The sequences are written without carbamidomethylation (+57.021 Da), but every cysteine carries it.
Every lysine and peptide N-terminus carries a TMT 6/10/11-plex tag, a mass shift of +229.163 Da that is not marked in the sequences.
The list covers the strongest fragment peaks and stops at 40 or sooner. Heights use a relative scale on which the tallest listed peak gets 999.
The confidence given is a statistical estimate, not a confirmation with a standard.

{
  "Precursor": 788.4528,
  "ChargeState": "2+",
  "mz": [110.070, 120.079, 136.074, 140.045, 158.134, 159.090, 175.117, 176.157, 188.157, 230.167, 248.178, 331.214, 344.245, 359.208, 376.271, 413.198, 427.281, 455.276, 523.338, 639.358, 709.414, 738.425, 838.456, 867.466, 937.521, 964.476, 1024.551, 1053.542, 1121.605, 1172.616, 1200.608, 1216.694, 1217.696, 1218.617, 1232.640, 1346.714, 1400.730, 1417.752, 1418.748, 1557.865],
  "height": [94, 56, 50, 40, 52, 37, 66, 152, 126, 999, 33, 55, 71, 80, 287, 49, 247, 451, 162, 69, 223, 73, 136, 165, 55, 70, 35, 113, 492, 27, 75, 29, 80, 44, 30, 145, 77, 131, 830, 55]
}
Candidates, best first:
#1 PQPSVEWFK [99%]
Theoretical neutral mass: 1574.8863 Da; Mass error: +3.0 ppm; Cleavages seen: 7 of 8; Protein: Ig-like domain-containing protein (NEMVEDRAFT_v1g80763, A7RGM1); Protein positions: 392-400; Protein's organism: Nematostella vectensis; Precursor neutral mass: 1574.891 Da
Labelled peaks:
120.079	immonium F
159.090	immonium W
230.167	intact tag
376.271	y1
413.198	int(PSVE)
427.281	a2
455.276	b2
523.338	y2
639.358	b4
709.414	y3
738.425	b5
838.456	y4
867.466	b6
937.521	y5
1024.551	y6
1053.542	b7
1121.605	y7
1172.616	a8
1200.608	b8
1232.640	y8-NH3

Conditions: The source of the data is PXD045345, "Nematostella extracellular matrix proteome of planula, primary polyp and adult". Sample origin: Nematostella vectensis. Sample conditions: material: decellularized mesoglea (extracellular matrix). Proteins were subjected to digestion with trypsin. Instrument for these spectra: Q Exactive.